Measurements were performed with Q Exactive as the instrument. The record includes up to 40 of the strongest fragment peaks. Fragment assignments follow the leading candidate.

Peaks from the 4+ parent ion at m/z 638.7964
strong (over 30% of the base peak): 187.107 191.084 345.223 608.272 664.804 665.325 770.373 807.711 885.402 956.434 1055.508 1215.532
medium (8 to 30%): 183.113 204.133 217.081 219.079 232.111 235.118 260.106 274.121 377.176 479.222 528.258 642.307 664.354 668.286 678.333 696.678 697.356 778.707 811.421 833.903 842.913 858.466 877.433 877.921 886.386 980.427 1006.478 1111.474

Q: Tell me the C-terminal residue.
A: R = arginine.

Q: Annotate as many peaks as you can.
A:
- 345.223: y3
- 642.307: y5
- 770.373: y6
- 885.402: y7
- 956.434: y8
- 1055.508: y9
- 528.258: y9^2+
- 1215.532: y10
- 608.272: y10^2+
- 664.804: y11^2+
- 833.903: y15^2+
- 877.433: y16^2+
- 778.707: y21^3+
- 807.711: y22^3+
- 219.079: b2
- 1111.474: b11
- 377.176: y6-17^2+
- 191.084: a2
- 187.107: internal VS
- 232.111: internal C[Carbamidomethyl]V-28
- 235.118: internal PH
- 260.106: internal C[Carbamidomethyl]V
- 274.121: internal LC[Carbamidomethyl]
- 877.921: y16^2+ isotope

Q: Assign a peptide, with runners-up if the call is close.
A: MSSC[Carbamidomethyl]PHVSPAGILC[Carbamidomethyl]VADQC[Carbamidomethyl]HGLR
Confidence: 0.99